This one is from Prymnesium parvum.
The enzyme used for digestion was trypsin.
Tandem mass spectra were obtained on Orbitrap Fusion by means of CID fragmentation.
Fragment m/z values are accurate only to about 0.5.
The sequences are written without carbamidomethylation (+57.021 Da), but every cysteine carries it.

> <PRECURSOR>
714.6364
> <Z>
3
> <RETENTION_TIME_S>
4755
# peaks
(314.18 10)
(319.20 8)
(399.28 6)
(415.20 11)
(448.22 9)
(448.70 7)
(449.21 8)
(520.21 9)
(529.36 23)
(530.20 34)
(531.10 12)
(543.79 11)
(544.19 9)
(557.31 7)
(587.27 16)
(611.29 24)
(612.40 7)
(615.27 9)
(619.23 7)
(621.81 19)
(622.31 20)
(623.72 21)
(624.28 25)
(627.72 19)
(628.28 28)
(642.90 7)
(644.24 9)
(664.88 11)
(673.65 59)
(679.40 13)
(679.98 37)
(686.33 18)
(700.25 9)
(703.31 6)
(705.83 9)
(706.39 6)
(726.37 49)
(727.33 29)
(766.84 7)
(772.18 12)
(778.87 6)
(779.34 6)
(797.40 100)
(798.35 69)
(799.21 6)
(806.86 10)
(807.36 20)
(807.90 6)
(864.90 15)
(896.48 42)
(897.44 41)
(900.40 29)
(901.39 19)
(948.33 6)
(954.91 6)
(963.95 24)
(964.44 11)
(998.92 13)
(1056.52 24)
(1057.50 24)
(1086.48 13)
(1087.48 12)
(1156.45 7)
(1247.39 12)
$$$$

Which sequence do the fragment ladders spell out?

Neutral mass 2140.887 Da (precursor m/z 714.6364, 3+).

The y-ion series, read from the C-terminus, with a start of 19.018 (water plus a proton):
y ion 319.20: +300.18 = a gap, perhaps H + Y, or N + W
y ion 448.22: +129.02 = E
y ion 611.29: +163.07 = Y
y ion 726.37: +115.08 = D
y ion 797.40: +71.03 = A
y ion 896.48: +99.08 = V
y ion 1056.52: +160.04 = C(+57.02)
Between the last y ion and the whole peptide (MH+): 1085.37 = a gap, not read here

We read the b series from the N-terminus, starting from a proton (1.007):
b ion 314.18: +313.17 = a gap, not read here
b ion 415.20: +101.02 = T
b ion 530.20: +115.00 = D
b ion 587.27: +57.07 = G
b ion 644.24: +56.97 = G
b ion 900.40: +256.16 = a gap consistent with K/Q + K/Q
b ion 1086.48: +186.08 = W

That gives <gap 313.17>TDGG<gap 256.16>WCVADYE<gap 300.18>; these steps do not settle the rest.

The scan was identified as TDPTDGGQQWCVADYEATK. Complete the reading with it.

313.17: TDP, 313.127 by calculation
256.16: QQ, 256.117 by calculation
300.18: ATK, 300.180 by calculation
Its calculated mass is 2140.901 Da, and the precursor gives 2140.887.

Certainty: confident, 99%
Fragment assignments: [(319.20, "y3+"), (448.22, "y4+"), (611.29, "y5+"), (726.37, "y6+"), (797.40, "y7+"), (399.28, "y7++"), (896.48, "y8+"), (448.70, "y8++"), (1056.52, "y9+"), (621.81, "y10++"), (806.86, "y14++"), (314.18, "b3+"), (415.20, "b4+"), (530.20, "b5+"), (587.27, "b6+"), (644.24, "b7+"), (900.40, "b9+"), (1086.48, "b10+"), (543.79, "b10++"), (623.72, "b11++"), (673.65, "b12++"), (779.34, "y7-H2O+"), (531.10, "b5+ M+1"), (612.40, "y5+ M+1"), (727.33, "y6+ M+1"), (901.39, "b9+ M+1")]